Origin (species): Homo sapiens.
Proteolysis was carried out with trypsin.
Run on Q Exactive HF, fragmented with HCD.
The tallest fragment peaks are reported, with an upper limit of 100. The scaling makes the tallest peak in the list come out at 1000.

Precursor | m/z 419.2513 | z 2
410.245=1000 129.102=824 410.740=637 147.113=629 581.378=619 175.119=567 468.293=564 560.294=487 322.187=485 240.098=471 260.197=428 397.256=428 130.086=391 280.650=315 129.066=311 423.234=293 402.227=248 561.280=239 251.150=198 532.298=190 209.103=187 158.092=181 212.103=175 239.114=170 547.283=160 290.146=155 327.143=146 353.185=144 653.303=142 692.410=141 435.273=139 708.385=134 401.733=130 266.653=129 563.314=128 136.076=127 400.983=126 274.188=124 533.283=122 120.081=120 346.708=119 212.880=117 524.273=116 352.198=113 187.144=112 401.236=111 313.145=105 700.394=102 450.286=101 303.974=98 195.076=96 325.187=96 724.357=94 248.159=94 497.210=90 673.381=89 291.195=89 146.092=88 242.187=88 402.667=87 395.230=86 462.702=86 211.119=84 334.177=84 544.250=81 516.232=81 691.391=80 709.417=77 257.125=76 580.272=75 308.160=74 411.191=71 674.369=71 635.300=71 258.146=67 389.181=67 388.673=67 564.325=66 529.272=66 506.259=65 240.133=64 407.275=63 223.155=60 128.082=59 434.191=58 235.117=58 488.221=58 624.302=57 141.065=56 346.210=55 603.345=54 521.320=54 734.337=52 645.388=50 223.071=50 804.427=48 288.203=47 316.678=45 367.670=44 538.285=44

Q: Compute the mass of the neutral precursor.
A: 836.488 Da, found by subtracting 1.00728 from the m/z and multiplying the difference by 2.

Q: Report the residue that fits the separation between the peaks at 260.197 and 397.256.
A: The distance between the peaks is 137.059, which fits the residue mass of histidine (H), 137.059.

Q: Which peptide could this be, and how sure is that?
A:
#1 QQLAHLK (99%)

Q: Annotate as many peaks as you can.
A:
y1+ 147.113
y2+ 260.197
y3+ 397.256
y4+ 468.293
y5+ 581.378
y5++ 291.195
b2+ 257.125
b6+ 691.391
y1-H2O+ 129.102
y1-NH3+ 130.086
y2-H2O+ 242.187
y4-H2O+ 450.286
y6-NH3+ 692.410
y6-NH3++ 346.708
b2-H2O+ 239.114
b2-NH3+ 240.098
b3-H2O+ 352.198
b3-NH3+ 353.185
b4-H2O+ 423.234
b5-H2O+ 560.294
b5-NH3+ 561.280
b5-H2O++ 280.650
b6-H2O+ 673.381
b6-NH3+ 674.369
precursor-H2O++ 410.245
precursor-NH3++ 410.740
int(AH) 209.103
int(HL-CO) 223.155
int(HL) 251.150
int(LAH) 322.187
int(LAHL) 435.273

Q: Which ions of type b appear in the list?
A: b2 and b6.

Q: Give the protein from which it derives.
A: Nestin (NES, P48681), residues 286 to 292.

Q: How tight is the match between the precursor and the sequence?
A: Using the theoretical m/z of 419.2507, one obtains an error of +1.4 ppm.